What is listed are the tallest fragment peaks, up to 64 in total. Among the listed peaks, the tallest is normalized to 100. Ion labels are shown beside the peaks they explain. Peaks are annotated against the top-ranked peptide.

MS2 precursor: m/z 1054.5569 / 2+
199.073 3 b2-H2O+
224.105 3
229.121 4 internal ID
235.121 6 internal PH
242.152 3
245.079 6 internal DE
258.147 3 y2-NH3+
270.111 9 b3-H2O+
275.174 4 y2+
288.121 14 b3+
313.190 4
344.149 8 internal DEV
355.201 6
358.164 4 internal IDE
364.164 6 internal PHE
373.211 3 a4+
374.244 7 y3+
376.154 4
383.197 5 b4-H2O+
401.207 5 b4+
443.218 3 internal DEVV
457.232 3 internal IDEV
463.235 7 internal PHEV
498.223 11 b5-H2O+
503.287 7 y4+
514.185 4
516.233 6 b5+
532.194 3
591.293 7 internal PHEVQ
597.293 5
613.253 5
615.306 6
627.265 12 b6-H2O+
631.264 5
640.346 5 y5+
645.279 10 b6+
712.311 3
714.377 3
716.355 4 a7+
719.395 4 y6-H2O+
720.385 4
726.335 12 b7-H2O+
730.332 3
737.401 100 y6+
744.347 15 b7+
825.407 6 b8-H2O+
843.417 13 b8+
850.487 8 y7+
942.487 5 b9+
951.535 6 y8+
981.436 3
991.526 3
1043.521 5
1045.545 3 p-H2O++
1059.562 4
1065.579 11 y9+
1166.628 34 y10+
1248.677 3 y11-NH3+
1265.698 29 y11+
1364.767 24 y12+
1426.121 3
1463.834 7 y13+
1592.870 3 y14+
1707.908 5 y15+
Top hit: ESAIDEVVVTNTIPHEVQK, confident, 99%
Mods: none; Chemical formula: C91H150N24O33; Calculated mass: 2107.0797 Da; Precursor mass error: +9.3 ppm; Intensity explained: 85%; Bond coverage: 15 of 18; Protein match: Phosphoribosyl pyrophosphate synthase-associated protein 2 (PRPSAP2, O60256); Location: 312-330; Protein's organism: Homo sapiens; Neutral mass: 2107.099 Da; Order taken from the database: E1-A3, Q18-K19

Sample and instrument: This one is from Homo sapiens. Fragmentation mode: HCD.